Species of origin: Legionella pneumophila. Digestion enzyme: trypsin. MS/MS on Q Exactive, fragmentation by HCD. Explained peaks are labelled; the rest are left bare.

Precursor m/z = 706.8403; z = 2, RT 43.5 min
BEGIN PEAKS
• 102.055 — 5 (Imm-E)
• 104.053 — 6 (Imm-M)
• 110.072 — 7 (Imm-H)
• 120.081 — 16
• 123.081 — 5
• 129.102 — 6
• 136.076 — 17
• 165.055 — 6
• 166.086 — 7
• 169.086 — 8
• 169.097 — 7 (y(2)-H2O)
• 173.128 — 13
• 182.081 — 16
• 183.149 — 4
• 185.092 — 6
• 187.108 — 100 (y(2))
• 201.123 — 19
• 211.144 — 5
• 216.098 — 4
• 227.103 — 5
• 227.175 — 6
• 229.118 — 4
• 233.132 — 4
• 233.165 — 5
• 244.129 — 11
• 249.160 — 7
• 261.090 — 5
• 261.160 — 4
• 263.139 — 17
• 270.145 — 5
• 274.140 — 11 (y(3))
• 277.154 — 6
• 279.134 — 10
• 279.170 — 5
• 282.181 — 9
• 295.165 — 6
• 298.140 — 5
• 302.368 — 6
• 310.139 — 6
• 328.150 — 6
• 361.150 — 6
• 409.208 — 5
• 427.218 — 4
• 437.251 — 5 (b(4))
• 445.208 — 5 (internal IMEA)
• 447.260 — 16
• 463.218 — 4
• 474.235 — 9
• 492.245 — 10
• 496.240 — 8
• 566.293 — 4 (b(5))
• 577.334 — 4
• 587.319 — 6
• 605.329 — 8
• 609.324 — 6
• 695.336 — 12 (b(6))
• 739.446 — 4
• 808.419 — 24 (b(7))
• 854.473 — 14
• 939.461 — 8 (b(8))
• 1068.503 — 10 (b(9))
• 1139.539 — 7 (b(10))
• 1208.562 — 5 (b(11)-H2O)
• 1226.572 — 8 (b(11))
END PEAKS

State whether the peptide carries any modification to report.
No, nothing to report.

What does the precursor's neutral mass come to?
1411.666 Da, calculated as (m/z − 1.00728) × 2.

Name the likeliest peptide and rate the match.
#1 HSVIEEIMEASPA: 99%

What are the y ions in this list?
y2 and y3.

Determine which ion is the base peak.
m/z 187.108: y(2), the last 2 residues (PA), charge 1+.

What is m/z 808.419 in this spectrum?
m/z 808.419, ion b(7), the first 7 residues (HSVIEEI), charge 1+.